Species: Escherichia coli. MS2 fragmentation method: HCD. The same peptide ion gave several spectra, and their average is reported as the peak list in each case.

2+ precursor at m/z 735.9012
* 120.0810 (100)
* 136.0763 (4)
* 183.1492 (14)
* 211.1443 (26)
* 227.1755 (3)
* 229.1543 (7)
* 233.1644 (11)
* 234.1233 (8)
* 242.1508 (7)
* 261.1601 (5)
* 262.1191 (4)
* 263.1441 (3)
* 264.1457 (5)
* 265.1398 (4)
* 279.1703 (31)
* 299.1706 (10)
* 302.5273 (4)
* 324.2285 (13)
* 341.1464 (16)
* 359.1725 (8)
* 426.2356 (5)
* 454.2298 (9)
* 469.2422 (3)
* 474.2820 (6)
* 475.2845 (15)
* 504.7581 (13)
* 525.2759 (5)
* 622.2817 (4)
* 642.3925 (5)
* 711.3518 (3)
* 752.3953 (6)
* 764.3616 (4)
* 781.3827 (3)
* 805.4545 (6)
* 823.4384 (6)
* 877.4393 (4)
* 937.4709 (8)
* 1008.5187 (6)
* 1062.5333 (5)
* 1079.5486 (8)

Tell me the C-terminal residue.
Leucine or isoleucine, symbol L/I.

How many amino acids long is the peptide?
14 residues in total.

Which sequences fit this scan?
  LGQPQDIANAALFL [0.99]

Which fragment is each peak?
{"279.1703": "y(2)", "299.1706": "b(3)", "752.3953": "b(7)", "823.4384": "b(8)", "937.4709": "b(9)", "1008.5187": "b(10)", "1079.5486": "b(11)", "261.1601": "y(2)-H2O", "622.2817": "b(6)-NH3", "1062.5333": "b(11)-NH3", "341.1464": "internal PQD", "454.2298": "internal PQDI", "120.0810": "imm(F)"}

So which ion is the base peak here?
That's imm(F) at m/z 120.0810, in other words the immonium ion of phenylalanine.

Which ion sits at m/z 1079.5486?
The signal at m/z 1079.5486 corresponds to b(11), namely the first 11 residues (LGQPQDIANAA), charge 1+.